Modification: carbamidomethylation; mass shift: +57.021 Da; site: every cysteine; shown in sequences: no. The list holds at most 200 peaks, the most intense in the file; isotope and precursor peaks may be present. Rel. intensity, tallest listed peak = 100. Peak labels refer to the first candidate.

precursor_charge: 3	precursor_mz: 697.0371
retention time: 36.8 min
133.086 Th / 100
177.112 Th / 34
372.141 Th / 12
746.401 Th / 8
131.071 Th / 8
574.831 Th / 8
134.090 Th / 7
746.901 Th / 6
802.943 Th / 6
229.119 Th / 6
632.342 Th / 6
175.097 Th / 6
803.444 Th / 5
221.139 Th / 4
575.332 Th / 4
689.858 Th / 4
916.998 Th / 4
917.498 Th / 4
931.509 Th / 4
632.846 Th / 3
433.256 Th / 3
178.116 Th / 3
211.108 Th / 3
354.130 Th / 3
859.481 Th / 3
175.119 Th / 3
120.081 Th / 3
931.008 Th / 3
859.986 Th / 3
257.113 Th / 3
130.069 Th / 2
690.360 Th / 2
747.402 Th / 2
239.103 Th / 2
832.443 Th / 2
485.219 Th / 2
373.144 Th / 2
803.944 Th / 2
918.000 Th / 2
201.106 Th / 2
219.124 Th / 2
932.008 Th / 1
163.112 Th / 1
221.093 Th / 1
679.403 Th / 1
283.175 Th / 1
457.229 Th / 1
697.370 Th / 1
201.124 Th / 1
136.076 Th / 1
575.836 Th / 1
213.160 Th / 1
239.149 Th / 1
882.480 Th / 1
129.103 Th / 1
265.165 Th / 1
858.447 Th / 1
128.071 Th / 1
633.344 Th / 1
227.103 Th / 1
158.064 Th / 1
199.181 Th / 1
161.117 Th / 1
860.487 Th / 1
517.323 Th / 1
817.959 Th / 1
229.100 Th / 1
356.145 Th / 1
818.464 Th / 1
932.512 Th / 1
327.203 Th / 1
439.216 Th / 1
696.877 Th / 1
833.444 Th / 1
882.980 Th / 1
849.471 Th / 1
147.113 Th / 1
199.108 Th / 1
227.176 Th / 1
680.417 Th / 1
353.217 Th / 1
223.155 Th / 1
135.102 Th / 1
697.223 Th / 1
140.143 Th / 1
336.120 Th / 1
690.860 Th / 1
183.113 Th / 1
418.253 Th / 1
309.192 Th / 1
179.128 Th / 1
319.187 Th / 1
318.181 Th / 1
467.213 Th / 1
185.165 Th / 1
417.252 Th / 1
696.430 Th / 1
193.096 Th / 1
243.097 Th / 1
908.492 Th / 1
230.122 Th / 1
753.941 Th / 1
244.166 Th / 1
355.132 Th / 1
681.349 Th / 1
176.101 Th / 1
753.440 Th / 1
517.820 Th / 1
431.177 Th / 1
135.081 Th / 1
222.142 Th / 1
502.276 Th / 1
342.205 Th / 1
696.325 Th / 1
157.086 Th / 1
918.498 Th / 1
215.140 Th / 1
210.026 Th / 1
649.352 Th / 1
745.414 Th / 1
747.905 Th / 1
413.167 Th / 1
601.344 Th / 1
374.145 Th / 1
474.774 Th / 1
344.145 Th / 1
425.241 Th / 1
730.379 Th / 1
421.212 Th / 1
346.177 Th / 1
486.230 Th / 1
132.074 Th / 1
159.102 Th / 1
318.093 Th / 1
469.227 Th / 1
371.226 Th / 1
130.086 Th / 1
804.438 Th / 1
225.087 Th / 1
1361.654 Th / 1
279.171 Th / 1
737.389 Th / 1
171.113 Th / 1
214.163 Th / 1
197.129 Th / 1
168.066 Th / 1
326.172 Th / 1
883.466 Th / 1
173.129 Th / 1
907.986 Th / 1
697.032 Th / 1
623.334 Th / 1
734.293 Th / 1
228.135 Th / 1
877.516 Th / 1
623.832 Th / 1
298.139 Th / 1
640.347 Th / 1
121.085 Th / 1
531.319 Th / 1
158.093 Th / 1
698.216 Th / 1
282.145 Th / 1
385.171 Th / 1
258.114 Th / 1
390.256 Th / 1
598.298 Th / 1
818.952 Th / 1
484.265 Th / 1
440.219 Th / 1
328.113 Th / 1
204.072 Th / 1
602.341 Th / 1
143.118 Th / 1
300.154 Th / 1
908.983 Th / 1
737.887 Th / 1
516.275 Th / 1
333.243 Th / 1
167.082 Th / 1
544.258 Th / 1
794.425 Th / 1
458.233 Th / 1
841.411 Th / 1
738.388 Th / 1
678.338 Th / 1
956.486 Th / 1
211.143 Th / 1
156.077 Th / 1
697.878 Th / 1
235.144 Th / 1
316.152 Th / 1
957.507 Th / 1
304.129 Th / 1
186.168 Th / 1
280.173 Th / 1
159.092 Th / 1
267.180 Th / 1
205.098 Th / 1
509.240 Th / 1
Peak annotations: y1 = 175.119; y5 = 649.352; y7 = 849.471; y7^2 = 425.241; y8^2 = 474.774; y9^2 = 531.319; y10^2 = 574.831; y11^2 = 632.342; y12^2 = 689.858; y13^2 = 746.401; y14^2 = 802.943; y15^2 = 859.481; y16^2 = 916.998; b2 = 257.113; b3 = 372.141; y1-17 = 158.093; y6-17 = 745.414; y7-17 = 832.443; y8-17 = 931.509; y11-18^2 = 623.334; y12-17^2 = 681.349; y13-18^2 = 737.389; y14-17^2 = 794.425; y16-18^2 = 907.986; y16-17^2 = 908.492; b2-18 = 239.103; b3-18 = 354.130; b4-18 = 467.213; a1 = 128.071; a2 = 229.119; a3 = 344.145; precursor^3 = 697.032; int. DSL-18 = 298.139; int. DSL = 316.152; int. DDS = 318.093; int. IFG = 318.181; int. DLL = 342.205; int. LDDS = 431.177; int. LLDD = 457.229; imm. F = 120.081; imm. F iso1 = 121.085; a2 iso1 = 230.122; b2 iso1 = 258.114; b3-18 iso1 = 355.132; b3 iso1 = 373.144; b3 iso2 = 374.145; int. LLDD iso1 = 458.233; y10^2 iso1 = 575.332; y10^2 iso2 = 575.836; y11-18^2 iso1 = 623.832; y11^2 iso1 = 632.846; y11^2 iso2 = 633.344; y12^2 iso1 = 690.360; y12^2 iso2 = 690.860; y13-18^2 iso1 = 737.887; y13-18^2 iso2 = 738.388; y13^2 iso1 = 746.901; y13^2 iso2 = 747.402; y13^2 iso3 = 747.905; y14^2 iso1 = 803.444; y14^2 iso2 = 803.944; y7-17 iso1 = 833.444; y15^2 iso1 = 859.986; y15^2 iso2 = 860.487; y16^2 iso1 = 917.498; y16^2 iso2 = 918.000; y16^2 iso3 = 918.498; y8-17 iso1 = 932.512
Top hit: [Delta:H(2)C(2)]-ETDLLLDDSLVSIFGNRR
Reliability: 40%
Measured neutral mass: 2088.089 Da

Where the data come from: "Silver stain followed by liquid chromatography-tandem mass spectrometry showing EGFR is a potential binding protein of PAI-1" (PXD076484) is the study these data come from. This sample is of Homo sapiens origin. The protease here was trypsin. Data were collected with HCD fragmentation on Q Exactive Plus.